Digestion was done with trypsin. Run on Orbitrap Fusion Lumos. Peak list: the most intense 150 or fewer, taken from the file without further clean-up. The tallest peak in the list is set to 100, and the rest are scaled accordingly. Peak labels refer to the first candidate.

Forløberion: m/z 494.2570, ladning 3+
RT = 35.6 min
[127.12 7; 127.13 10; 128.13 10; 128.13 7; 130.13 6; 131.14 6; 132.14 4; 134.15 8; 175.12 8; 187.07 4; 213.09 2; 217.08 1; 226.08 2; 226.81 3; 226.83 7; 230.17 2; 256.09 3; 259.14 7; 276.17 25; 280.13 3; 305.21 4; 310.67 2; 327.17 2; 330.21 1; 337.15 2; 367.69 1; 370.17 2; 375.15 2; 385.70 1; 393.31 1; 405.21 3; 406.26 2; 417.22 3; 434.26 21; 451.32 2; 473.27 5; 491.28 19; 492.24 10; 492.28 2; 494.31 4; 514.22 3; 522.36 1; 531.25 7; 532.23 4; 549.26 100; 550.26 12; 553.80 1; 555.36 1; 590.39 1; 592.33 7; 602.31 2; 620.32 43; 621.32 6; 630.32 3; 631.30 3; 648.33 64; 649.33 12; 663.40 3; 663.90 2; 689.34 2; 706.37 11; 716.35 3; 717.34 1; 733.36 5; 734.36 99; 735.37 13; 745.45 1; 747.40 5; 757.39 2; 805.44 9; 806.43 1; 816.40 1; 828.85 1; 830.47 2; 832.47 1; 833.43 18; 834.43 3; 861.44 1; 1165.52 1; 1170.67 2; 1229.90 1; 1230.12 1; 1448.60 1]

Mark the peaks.
y1 175.12
y2 276.17
y3 405.21
y4 492.24
y5 549.26
y6 648.33
y7 747.40
y8 861.44
b1 434.26
b2 491.28
b3 620.32
b4 734.36
b5 833.43
y2-NH3 259.14
y5-H2O 531.25
y5-NH3 532.23
y6-H2O 630.32
y6-NH3 631.30
b2-H2O 473.27
b3-H2O 602.31
b4-H2O 716.35
b4-NH3 717.34
b5-NH3 816.40
a1 406.26
a3 592.33
a4 706.37
a5 805.44
internal GE 187.07
internal SE 217.08
internal GSET 375.15
whole tag 305.21
reporter 127.12
reporter 127.13
reporter 128.13
reporter 128.13
reporter 130.13
reporter 131.14
reporter 132.14
reporter 134.15
b2 isotope 492.28
y5 isotope 550.26
b3 isotope 621.32
y6 isotope 649.33
b4 isotope 735.37
a5 isotope 806.43
b5 isotope 834.43

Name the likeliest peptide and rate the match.
1. (+304.21)-EGENVVGSETR (0.99)

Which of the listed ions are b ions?
b1, b2, b3, b4 and b5.